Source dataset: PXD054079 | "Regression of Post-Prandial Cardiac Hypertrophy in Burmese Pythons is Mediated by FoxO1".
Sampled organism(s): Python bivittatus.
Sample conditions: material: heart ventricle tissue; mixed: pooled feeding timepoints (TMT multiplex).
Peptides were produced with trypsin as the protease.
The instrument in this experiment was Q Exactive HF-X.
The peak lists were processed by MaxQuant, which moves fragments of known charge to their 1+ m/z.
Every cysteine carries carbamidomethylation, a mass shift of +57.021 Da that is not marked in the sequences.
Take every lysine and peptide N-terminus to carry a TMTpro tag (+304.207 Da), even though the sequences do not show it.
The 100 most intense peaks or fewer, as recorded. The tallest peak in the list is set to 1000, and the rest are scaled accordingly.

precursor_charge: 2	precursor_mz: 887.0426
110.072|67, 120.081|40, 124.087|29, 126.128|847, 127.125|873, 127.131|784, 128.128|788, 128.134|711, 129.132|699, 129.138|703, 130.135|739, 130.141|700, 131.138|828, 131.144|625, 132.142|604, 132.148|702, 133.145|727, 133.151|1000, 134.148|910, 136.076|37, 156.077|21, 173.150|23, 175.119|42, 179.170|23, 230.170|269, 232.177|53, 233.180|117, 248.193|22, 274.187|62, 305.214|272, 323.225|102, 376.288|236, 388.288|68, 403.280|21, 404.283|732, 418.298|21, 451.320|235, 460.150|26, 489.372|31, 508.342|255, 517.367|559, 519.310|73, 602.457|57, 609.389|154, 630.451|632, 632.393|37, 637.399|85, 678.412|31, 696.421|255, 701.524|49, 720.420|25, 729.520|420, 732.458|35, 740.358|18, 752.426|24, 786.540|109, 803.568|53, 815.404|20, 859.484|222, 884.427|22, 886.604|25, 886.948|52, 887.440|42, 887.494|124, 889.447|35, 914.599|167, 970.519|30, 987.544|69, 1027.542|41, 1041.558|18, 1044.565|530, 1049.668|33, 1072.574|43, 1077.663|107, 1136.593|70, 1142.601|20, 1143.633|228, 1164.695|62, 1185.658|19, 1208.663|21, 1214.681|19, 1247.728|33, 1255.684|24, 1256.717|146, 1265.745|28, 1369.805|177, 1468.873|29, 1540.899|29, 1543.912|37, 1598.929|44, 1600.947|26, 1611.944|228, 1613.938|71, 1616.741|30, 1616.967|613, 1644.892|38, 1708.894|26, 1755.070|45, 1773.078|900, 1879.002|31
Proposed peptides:
* VLLVGQYSTGK (99%)
Modifications: only the fixed ones | Formula: C69[13C]14H139N15[15N]4O22 | Calculated monoisotopic mass: 1772.0693 Da | Precursor error: +0.8 ppm | Explained intensity: 86% | Bonds covered: 10 of 10 | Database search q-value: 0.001 | Protein: EH domain-containing protein 4 (LOC103066959, A0A9F2R9Q4) | Position in protein: 63-73 | Measured neutral mass: 1772.071 Da
Fragment annotation: 126.128 -> reporter, 127.125 -> reporter, 127.131 -> reporter, 128.128 -> reporter, 128.134 -> reporter, 129.132 -> reporter, 129.138 -> reporter, 130.135 -> reporter, 130.141 -> reporter, 131.138 -> reporter, 131.144 -> reporter, 132.142 -> reporter, 132.148 -> reporter, 133.145 -> reporter, 133.151 -> reporter, 134.148 -> reporter, 136.076 -> imm Y, 305.214 -> cleaved tag, 376.288 -> a1, 404.283 -> b1, 451.320 -> y1, 489.372 -> a2, 508.342 -> y2, 517.367 -> b2, 602.457 -> a3, 609.389 -> y3, 630.451 -> b3, 678.412 -> y4-H2O, 696.421 -> y4, 701.524 -> a4, 729.520 -> b4, 786.540 -> b5, 859.484 -> y5, 886.604 -> a6, 914.599 -> b6, 970.519 -> y6-NH3, 987.544 -> y6, 1027.542 -> y7-NH3, 1044.565 -> y7, 1049.668 -> a7, 1077.663 -> b7, 1143.633 -> y8, 1164.695 -> b8, 1247.728 -> b9-H2O, 1256.717 -> y9, 1265.745 -> b9, 1369.805 -> y10, 1773.078 -> precursor